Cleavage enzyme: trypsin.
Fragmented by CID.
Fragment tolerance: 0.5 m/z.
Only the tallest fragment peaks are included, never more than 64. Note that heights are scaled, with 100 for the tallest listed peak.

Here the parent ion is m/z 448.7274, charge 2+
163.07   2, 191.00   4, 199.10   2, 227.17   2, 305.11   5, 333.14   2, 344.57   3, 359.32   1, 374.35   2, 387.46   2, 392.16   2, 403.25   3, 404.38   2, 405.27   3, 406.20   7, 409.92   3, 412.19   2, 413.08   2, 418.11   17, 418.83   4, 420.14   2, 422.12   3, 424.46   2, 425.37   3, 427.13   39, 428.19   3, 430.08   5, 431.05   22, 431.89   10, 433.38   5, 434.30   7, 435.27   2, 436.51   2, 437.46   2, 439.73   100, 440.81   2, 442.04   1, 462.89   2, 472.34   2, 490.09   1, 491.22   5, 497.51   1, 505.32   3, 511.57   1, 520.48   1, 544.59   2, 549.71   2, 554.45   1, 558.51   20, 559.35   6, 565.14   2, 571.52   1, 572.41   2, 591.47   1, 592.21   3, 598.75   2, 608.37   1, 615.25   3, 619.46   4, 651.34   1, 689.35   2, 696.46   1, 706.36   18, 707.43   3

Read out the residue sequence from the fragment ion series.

From precursor m/z 448.7274 and charge 2+, the neutral mass comes to 895.440 Da.

The y series is read from the C-terminus and starts from water plus a proton (19.018):
y ion 305.11: +286.09 = residues not identified by this step
y ion 406.20: +101.09 = T
y ion 505.32: +99.12 = V
y ion 619.46: +114.14 = N
y ion 706.36: +86.90 = S
What remains between the final y ion and the whole peptide (MH+)? 190.09 = residues not identified by this step

b ions, from the N-terminus, starting at a proton (1.007):
b ion 191.00: +189.99 = residues not identified by this step
b ion 491.22: +300.22 = a gap that fits H + Y, or N + W (order open)
b ion 592.21: +100.99 = T
Last b ion to MH+ minus water: 286.23 = residues not identified by this step

Combined: [189.99]SNVT[286.09]. These steps give only the mass of each gap.

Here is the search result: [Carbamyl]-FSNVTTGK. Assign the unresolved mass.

189.99: [Carbamyl]-F, 190.074 by calculation
286.09: TGK, 286.164 by calculation
Total: 895.440 Da calculated, 895.440 Da from the precursor.

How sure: fairly confident
What each peak is: a1 163.07, b1 191.00, y3 305.11, y4 406.20, p-H2O^2 439.73, b4 491.22, y5 505.32, b5 592.21, y6 619.46, y7 706.36, y7 isotope 707.43